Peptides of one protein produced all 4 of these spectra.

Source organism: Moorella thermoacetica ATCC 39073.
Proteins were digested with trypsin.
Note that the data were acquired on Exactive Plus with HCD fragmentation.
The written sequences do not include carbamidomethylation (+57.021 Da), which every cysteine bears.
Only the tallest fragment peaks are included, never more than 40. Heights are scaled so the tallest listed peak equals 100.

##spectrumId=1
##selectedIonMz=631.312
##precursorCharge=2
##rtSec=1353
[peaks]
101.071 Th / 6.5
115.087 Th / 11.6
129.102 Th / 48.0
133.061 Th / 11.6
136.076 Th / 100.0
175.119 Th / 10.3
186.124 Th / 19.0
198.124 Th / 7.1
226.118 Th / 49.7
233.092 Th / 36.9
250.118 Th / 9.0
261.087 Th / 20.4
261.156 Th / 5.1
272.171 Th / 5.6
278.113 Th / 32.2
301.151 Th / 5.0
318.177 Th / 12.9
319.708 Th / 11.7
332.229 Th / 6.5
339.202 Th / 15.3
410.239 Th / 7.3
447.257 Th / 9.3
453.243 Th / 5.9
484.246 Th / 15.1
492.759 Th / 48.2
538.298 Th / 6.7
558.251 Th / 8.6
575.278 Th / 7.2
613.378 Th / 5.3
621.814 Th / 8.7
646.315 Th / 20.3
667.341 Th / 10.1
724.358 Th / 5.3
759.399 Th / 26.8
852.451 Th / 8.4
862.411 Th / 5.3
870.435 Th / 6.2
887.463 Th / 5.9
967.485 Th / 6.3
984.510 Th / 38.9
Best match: YNPQLAQEGKN (almost certain, 99%)
Peaks accounted for:
* 133.061 = y1
* 261.156 = y2
* 318.177 = y3
* 575.278 = y5
* 646.315 = y6
* 759.399 = y7
* 887.463 = y8
* 984.510 = y9
* 492.759 = y9^2
* 278.113 = b2
* 301.151 = y3-NH3
* 558.251 = y5-NH3
* 870.435 = y8-NH3
* 967.485 = y9-NH3
* 484.246 = y9-NH3^2
* 261.087 = b2-NH3
* 250.118 = a2
* 186.124 = internal GK
* 198.124 = internal PQ-CO
* 226.118 = internal PQ
* 339.202 = internal PQL
* 410.239 = internal PQLA
* 453.243 = internal NPQL
* 538.298 = internal PQLAQ
* 667.341 = internal PQLAQE
* 101.071 = immonium Q
* 136.076 = immonium Y

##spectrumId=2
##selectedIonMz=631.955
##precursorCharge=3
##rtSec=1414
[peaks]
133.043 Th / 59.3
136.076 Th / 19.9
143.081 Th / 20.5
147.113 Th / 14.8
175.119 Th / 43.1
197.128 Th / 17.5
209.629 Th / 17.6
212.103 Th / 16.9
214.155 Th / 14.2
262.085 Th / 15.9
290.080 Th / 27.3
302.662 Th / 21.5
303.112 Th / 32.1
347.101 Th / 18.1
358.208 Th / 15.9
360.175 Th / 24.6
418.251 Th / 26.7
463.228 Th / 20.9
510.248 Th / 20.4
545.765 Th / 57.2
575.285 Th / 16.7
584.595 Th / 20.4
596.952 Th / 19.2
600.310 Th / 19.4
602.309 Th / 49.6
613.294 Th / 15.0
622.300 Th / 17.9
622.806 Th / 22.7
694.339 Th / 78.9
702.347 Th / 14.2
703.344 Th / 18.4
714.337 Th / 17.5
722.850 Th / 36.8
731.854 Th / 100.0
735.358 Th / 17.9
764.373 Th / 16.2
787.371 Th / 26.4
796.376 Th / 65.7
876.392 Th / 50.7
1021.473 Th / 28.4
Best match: AACEGW[Oxidation]LAGKDDADRSR (highly likely, 90%)
Peaks accounted for:
* 175.119 = y1
* 418.251 = y3
* 209.629 = y3^2
* 302.662 = y5^2
* 360.175 = y6^2
* 510.248 = y9^2
* 545.765 = y10^2
* 602.309 = y11^2
* 703.344 = y12^2
* 731.854 = y13^2
* 796.376 = y14^2
* 876.392 = y15^2
* 584.595 = y15^3
* 143.081 = b2
* 303.112 = b3
* 694.339 = y12-H2O^2
* 722.850 = y13-H2O^2
* 787.371 = y14-H2O^2
* 262.085 = internal CE-CO
* 290.080 = internal CE
* 347.101 = internal CEG
* 133.043 = immonium C(cam)

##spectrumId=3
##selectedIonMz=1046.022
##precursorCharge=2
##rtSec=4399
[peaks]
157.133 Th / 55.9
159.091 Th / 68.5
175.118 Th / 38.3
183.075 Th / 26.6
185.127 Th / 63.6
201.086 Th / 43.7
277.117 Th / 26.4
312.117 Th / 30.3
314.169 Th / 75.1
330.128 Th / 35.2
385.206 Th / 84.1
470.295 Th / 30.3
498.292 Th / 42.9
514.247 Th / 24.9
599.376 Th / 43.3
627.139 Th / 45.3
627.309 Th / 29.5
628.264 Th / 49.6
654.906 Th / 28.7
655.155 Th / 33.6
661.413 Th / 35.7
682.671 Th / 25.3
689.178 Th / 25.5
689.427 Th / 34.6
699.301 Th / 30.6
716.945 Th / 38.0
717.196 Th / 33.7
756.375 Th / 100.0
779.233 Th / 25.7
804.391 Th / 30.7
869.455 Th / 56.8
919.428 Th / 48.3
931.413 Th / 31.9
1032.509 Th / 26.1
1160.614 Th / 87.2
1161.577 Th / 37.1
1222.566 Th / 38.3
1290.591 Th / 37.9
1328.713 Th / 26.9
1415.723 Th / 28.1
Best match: ALEALEEIKYPASWADAVD (almost certain, 99%)
Peaks accounted for:
* 931.413 = y9
* 1222.566 = y11
* 185.127 = b2
* 314.169 = b3
* 385.206 = b4
* 498.292 = b5
* 756.375 = b7
* 869.455 = b8
* 1160.614 = b10
* 1328.713 = b12
* 1415.723 = b13
* 157.133 = a2
* 470.295 = a5
* 183.075 = internal EA-H2O
* 201.086 = internal EA
* 159.091 = immonium W

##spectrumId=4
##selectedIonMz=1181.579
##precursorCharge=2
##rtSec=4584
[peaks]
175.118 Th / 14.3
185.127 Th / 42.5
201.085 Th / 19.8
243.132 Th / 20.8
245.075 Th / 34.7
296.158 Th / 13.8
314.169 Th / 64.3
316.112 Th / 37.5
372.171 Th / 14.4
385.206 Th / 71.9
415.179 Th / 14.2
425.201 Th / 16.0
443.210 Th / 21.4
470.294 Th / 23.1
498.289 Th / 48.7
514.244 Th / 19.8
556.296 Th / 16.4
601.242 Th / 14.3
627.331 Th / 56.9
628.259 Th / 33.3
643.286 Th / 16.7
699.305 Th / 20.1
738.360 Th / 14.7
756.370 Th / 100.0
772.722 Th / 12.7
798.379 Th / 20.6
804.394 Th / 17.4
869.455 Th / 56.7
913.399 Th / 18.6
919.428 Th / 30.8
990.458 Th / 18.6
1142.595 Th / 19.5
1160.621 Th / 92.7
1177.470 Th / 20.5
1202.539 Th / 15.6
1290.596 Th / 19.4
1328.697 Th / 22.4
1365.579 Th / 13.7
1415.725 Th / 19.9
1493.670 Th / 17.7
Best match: ALEALEEIKYPASWADAVDEAA (almost certain, 99%)
Peaks accounted for:
* 1202.539 = y12
* 1365.579 = y13
* 1493.670 = y14
* 185.127 = b2
* 314.169 = b3
* 385.206 = b4
* 498.289 = b5
* 627.331 = b6
* 756.370 = b7
* 869.455 = b8
* 1160.621 = b10
* 1328.697 = b12
* 1415.725 = b13
* 296.158 = b3-H2O
* 738.360 = b7-H2O
* 1142.595 = b10-H2O
* 470.294 = a5
* 201.085 = internal EA
* 243.132 = internal LE
* 245.075 = internal DE
* 316.112 = internal DEA
* 372.171 = internal LEE
* 415.179 = internal AVDE
* 443.210 = internal EALE

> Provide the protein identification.
Pyruvate:ferredoxin oxidoreductase (Moth_0064, Q2RMD6).

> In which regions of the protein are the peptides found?
ALEALEEIKYPASWADAVD (605-623), ALEALEEIKYPASWADAVDEAA (605-626), AACEGWLAGKDDADRSR (905-921), YNPQLAQEGKN (1103-1113).

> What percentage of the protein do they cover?
A total of 50 of 1171 residues (4%).